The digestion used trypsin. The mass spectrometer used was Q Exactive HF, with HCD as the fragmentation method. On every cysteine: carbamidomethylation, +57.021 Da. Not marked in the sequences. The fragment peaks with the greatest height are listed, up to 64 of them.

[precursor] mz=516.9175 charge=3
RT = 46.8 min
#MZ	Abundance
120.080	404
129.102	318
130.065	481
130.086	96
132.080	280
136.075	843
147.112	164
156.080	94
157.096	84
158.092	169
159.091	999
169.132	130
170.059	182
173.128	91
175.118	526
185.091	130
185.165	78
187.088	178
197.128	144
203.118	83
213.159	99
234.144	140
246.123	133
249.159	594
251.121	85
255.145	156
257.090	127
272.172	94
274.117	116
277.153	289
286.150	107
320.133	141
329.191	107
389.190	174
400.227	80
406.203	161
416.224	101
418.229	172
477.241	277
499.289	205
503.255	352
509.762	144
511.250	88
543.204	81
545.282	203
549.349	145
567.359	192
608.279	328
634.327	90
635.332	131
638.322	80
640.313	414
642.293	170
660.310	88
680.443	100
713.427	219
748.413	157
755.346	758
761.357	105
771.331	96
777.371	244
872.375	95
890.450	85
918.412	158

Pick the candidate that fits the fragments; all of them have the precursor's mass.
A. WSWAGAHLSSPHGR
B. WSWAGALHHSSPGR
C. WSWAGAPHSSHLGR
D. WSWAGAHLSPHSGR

Answer: B

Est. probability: 98%
Marked peaks: 175.118 [y1] | 329.191 [y3] | 416.224 [y4] | 503.255 [y5] | 640.313 [y6] | 777.371 [y7] | 389.190 [y7^2] | 890.450 [y8] | 509.762 [y10^2] | 545.282 [y11^2] | 638.322 [y12^2] | 274.117 [b2] | 158.092 [y1-NH3] | 246.123 [a2] | 159.091 [imm(W)]
Probably co-isolated: IYFMAGSSR, 2+, precursor 516.25. Ions: 277.153 [b2] | 406.203 [y4] | 477.241 [y5] | 608.279 [y6] | 755.346 [y7] | 918.412 [y8]